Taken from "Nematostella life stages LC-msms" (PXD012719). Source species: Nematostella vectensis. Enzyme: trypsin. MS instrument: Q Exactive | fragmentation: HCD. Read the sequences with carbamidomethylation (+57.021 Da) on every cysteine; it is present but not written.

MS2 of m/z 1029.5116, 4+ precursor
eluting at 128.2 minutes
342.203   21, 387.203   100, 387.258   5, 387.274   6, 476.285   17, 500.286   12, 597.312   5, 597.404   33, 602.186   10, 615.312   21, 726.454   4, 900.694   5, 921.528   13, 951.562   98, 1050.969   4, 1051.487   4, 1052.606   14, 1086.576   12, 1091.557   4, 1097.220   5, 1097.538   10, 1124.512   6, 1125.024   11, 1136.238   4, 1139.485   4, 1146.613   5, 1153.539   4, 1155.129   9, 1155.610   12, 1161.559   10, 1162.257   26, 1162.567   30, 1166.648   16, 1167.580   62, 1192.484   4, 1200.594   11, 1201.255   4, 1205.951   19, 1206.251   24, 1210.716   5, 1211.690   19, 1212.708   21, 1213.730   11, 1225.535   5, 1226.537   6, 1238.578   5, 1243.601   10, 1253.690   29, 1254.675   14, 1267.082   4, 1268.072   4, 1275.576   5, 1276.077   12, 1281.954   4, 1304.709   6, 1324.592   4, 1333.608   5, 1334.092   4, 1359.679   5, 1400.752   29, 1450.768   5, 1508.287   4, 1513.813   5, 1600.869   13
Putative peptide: SWLLDPDCNDQYSVIHSAGDKLSIFSNTPQEPILVR (very high)
Calculated mass: 4114.0106 Da | Mass error: +1.6 ppm | Intensity explained: 62% | Backbone bonds with an ion: 18 of 35 | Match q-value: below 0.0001 | From protein: RRM domain-containing protein (NEMVEDRAFT_v1g113484, A7SCN6) | Protein positions: 129-164 | Protein's organism: Nematostella vectensis
Peak identities:
int(LLD) 342.20
b3 387.20
y3 387.27
y8^2 476.29
b4 500.29
b5-H2O 597.31
y5 597.40
int(PDCND) 602.19
b5 615.31
y6 726.45
y16^2 921.53
y8 951.56
b18^2 1051.49
y9 1052.61
y20^2 1086.58
y21-NH3^2 1146.61
y21^2 1155.13
y10 1166.65
y31^3 1167.58
b33^3 1243.60
y11 1253.69
y24^2 1304.71
y12 1400.75
y13 1513.81
y14 1600.87